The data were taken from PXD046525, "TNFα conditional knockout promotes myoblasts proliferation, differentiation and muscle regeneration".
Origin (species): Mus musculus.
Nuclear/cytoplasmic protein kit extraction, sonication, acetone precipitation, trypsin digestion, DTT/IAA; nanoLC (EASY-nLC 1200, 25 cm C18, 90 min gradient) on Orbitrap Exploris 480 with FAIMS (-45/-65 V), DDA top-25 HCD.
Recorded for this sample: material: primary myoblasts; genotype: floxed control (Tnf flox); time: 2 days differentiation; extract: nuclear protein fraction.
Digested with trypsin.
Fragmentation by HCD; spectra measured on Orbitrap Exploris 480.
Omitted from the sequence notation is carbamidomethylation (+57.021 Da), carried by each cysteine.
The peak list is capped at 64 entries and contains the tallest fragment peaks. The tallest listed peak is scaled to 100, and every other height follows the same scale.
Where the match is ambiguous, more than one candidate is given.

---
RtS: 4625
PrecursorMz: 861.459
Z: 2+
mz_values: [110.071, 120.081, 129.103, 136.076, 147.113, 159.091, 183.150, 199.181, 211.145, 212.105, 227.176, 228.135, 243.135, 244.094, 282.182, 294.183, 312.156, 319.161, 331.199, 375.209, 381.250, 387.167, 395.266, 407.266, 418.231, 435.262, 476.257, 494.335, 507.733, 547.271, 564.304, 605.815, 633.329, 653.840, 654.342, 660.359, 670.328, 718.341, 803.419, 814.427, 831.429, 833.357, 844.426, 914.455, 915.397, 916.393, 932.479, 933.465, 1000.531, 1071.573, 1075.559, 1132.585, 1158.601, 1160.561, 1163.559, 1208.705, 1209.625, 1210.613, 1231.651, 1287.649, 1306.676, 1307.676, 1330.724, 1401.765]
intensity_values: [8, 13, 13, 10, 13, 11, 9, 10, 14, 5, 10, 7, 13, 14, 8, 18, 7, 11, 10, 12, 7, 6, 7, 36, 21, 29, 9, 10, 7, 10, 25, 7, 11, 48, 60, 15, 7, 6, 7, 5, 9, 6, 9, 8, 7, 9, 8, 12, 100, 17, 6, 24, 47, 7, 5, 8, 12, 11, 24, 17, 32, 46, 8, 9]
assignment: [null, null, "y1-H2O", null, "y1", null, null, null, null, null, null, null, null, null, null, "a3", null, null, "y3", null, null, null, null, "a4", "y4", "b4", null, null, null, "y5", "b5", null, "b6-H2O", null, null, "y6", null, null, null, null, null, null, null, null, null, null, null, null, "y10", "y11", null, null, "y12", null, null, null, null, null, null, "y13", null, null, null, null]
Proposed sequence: [Gln->pyro-Glu]-QPLLESAPGSVLESPSK [0.90]
Chemical formula: C76H124N18O27; Calculated monoisotopic mass: 1720.8883 Da; Explained intensity: 39%; Bond coverage: 9 of 16; Protein match: Nascent polypeptide-associated complex subunit alpha, muscle-specific form (Naca, P70670); Protein's organism: Mus musculus; Stretches of unproven order: Q1-L4, P8-V11, P15-S16